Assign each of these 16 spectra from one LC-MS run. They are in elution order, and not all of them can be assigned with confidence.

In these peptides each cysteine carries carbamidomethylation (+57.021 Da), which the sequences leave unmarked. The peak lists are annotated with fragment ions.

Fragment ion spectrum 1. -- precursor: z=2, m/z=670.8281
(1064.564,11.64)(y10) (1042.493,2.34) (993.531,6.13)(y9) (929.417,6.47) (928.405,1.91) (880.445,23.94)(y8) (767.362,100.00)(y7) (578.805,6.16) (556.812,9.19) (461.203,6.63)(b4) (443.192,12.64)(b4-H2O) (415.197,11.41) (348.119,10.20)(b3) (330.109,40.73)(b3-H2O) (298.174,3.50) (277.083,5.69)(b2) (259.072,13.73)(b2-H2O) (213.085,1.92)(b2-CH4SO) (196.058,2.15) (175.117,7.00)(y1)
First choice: EM(ox)ALLPYSSTGR
Posterior probability: 0.80
Other possibilities: EM(ox)ALLPYSSSAR - 0.10

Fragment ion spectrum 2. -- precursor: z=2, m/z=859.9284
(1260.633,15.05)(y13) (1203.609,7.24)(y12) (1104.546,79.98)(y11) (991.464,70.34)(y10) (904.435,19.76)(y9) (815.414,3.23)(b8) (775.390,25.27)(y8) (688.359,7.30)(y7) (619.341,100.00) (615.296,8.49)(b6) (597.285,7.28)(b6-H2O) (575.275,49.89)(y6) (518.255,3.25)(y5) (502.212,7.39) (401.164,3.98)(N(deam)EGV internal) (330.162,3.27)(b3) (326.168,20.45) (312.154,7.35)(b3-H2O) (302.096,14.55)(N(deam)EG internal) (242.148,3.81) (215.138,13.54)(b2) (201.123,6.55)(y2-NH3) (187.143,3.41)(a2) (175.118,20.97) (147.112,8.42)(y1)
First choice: LTN(deam)EGVLSESIGGDQAK
Posterior probability: 0.99

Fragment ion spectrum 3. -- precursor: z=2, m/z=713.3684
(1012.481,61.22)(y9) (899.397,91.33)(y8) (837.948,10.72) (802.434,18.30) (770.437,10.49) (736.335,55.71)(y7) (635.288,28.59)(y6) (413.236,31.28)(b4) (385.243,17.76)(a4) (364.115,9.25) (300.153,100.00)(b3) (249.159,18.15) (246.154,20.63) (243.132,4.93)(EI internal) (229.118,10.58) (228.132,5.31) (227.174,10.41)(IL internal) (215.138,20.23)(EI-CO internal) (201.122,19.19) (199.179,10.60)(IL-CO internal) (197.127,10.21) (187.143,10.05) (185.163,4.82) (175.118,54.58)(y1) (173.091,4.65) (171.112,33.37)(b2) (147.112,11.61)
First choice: LGEILYTGCGVSR picked at isotope +1
Posterior probability: 0.99

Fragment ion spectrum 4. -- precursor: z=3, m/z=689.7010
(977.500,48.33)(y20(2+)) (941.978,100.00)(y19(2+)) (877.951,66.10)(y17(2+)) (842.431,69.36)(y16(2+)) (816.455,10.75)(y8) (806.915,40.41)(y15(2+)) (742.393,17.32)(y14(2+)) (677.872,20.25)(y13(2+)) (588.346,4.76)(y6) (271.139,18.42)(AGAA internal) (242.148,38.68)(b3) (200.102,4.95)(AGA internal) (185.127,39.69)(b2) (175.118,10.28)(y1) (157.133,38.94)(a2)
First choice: IAGAAAEQ(deam)GRPLDEVASIAAR
Posterior probability: 0.99

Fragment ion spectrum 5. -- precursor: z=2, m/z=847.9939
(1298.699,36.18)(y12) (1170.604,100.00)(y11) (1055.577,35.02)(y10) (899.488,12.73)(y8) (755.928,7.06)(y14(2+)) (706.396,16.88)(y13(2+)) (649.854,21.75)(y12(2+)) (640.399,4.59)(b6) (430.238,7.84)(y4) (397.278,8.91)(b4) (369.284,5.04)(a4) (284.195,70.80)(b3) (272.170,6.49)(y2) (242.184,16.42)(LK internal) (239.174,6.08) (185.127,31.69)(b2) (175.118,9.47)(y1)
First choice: IAVLKDGVLQ(deam)QVGTPR
Posterior probability: 0.50
Other possibilities: IAVLKDGVLQQ(deam)VGTPR - 0.45

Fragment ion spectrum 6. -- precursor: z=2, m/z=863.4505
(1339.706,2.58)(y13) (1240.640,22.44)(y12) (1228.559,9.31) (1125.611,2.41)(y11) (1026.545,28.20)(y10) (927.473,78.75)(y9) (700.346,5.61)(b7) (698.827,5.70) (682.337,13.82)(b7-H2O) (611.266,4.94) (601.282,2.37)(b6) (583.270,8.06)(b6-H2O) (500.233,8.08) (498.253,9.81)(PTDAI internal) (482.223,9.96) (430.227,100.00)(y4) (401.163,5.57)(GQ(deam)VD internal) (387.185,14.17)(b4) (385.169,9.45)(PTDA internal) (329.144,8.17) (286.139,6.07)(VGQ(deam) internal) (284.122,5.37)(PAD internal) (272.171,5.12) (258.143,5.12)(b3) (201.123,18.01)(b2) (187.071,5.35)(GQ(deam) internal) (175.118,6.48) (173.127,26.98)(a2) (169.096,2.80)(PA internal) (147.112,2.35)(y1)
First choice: TVGQ(deam)VDVVPTDAIPADK
Posterior probability: 0.99

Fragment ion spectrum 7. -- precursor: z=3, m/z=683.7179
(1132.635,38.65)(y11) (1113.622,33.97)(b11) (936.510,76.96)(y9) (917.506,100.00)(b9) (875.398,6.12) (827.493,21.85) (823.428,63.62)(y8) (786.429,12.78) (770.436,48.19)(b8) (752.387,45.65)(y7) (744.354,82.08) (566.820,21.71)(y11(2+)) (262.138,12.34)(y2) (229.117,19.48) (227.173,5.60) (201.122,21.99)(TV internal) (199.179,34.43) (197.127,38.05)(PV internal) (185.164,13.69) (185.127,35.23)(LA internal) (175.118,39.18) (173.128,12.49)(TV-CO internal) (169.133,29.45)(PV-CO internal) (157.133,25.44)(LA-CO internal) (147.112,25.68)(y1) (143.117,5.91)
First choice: KLTVAGEAFPVLAGSAFKN(deam)K
Posterior probability: 0.90

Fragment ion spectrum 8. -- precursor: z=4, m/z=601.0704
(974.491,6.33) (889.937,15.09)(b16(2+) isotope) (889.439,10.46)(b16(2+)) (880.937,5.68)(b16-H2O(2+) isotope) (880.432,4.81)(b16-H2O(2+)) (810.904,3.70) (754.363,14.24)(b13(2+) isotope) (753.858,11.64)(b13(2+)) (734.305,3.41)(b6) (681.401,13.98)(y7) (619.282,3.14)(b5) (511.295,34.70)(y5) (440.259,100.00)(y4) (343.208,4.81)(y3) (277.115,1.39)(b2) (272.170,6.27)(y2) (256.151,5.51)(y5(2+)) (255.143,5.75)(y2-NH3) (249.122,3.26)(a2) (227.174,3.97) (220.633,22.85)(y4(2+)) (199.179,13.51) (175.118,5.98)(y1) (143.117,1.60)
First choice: EFARDN(deam)KPLGTFELTGIAPAPR
Posterior probability: 0.98

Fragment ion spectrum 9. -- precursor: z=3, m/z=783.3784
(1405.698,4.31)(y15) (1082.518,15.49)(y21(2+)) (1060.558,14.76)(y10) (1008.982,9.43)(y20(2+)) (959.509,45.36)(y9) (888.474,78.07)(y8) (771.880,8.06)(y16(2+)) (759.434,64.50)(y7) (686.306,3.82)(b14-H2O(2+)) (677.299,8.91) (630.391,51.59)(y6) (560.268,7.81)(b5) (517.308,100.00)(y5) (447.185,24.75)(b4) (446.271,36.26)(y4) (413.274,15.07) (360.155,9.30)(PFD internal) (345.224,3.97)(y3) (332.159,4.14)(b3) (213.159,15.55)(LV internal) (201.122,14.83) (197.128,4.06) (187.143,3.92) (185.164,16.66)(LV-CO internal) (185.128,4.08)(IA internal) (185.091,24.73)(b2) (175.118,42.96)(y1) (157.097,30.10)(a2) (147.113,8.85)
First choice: SPFDLVM(ox)HGGSGSTAEEIATAVR
Posterior probability: 0.99

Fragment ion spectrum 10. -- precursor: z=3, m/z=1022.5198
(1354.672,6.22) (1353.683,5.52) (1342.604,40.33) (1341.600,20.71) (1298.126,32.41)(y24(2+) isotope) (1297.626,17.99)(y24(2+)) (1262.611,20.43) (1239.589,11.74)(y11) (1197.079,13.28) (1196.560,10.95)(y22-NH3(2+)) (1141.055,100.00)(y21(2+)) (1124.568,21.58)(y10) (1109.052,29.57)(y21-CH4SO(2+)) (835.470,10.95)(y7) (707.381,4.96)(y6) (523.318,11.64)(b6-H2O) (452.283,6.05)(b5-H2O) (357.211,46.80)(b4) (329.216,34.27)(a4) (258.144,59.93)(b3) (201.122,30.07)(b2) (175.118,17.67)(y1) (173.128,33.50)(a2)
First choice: TVGVIANQPNVM(ox)SGVLDIDSSDKGSQFIR picked at isotope +2
Posterior probability: 0.65
Other possibilities: TVGVIAN(deam)QPNVM(ox)SGVLDIDSSDKGSQFIR picked at isotope +1 - 0.15; TVGVIANQP(ox)NVMSGVLDIDSSDKGSQFIR picked at isotope +2 - 0.05; none of these - 0.15

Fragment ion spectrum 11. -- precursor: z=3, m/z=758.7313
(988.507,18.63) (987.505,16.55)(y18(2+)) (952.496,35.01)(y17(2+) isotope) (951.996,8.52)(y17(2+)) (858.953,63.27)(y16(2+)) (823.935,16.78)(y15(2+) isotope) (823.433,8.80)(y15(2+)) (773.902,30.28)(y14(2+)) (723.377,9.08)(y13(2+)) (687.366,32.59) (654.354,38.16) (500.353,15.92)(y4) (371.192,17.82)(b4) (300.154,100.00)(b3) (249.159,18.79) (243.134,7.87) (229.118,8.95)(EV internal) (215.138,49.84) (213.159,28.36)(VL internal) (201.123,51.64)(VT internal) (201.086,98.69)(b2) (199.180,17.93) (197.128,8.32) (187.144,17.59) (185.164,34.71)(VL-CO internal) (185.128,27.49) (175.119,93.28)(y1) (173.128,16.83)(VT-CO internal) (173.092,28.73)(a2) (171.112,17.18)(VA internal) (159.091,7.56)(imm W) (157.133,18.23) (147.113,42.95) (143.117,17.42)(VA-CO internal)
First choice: AEVAWAVTHEGAAHLDDVLLR picked at isotope +1
Posterior probability: 0.90

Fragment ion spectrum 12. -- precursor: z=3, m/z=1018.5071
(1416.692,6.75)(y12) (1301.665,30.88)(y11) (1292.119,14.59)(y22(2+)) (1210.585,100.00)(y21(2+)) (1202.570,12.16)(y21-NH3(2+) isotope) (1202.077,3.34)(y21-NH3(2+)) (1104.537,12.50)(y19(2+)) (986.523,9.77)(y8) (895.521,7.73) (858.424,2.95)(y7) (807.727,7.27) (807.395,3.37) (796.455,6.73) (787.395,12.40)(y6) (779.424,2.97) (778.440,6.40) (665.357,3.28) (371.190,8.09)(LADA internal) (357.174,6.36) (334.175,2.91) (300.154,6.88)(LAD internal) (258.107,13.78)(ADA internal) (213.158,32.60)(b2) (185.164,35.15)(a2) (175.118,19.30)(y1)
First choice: VLADAYPDLNQAFAFDSIDKAPEEKER picked at isotope +1
Posterior probability: 0.90

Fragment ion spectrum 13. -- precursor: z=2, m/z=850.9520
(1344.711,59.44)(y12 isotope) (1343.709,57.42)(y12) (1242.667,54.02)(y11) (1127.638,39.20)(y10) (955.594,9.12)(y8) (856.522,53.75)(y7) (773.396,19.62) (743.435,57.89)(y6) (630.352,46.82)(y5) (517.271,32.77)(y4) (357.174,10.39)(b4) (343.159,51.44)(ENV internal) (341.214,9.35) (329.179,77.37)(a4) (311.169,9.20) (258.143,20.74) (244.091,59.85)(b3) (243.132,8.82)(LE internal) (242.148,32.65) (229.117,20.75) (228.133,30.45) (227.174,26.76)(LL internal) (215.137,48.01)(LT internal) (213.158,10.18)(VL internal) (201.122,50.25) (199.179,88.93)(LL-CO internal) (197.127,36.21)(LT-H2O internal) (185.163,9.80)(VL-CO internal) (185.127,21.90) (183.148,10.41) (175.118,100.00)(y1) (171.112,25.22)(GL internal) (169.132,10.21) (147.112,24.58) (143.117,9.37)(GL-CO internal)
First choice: AN(deam)GLTDGDVLLLENVR picked at isotope +1
Posterior probability: 0.90

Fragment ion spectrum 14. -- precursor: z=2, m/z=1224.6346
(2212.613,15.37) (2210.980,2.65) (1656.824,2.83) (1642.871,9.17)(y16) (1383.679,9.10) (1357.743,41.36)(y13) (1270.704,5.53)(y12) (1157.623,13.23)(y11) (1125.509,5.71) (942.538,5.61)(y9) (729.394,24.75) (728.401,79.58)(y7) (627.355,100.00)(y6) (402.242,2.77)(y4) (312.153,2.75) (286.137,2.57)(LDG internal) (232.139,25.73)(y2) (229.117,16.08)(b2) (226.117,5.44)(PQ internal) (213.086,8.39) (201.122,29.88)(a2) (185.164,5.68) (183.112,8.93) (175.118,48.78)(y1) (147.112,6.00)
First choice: LDYNDALDGISLTNTITPQGLGR picked at isotope +1
Posterior probability: 0.95

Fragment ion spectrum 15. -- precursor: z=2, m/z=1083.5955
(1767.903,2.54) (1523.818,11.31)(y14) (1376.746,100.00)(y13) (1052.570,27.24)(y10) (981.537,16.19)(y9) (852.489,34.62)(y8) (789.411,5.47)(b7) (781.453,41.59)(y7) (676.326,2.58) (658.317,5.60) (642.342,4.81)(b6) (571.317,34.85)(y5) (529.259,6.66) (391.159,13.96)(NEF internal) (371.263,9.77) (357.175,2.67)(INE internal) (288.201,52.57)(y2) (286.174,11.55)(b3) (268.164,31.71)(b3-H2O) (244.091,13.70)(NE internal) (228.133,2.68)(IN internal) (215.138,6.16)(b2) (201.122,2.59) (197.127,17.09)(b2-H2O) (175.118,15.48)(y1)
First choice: ITAINEFPNLAEAPLPADLR picked at isotope +1
Posterior probability: 0.90

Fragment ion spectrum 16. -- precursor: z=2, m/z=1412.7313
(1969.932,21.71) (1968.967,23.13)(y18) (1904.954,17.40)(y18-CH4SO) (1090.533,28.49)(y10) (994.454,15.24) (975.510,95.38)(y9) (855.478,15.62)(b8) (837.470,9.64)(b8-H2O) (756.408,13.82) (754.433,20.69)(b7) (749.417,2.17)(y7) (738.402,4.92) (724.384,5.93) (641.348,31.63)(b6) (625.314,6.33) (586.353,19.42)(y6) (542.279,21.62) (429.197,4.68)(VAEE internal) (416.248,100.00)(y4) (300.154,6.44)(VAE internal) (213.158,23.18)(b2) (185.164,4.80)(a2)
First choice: VLVAEELTPYASSM(ox)LLDPEYGLPATK picked at isotope +1
Posterior probability: 0.85
Other possibilities: VLVAEELTP(ox)YASSMLLDPEYGLPATK picked at isotope +1 - 0.05

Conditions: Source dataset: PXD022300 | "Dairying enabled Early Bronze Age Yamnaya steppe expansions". Ancient dental calculus from individuals of the western Eurasian steppe, from the Eneolithic to the Late Bronze Age, was analysed by shotgun palaeoproteomics. The aim was to detect dietary milk proteins and their animal source, and to test whether dairying began at the start of the Early Bronze Age. Each run is one individual's calculus extract. Experimental condition: organism: Homo sapiens; material: dental calculus (ancient). Digestion was done with trypsin. MS instrument: Q Exactive HF.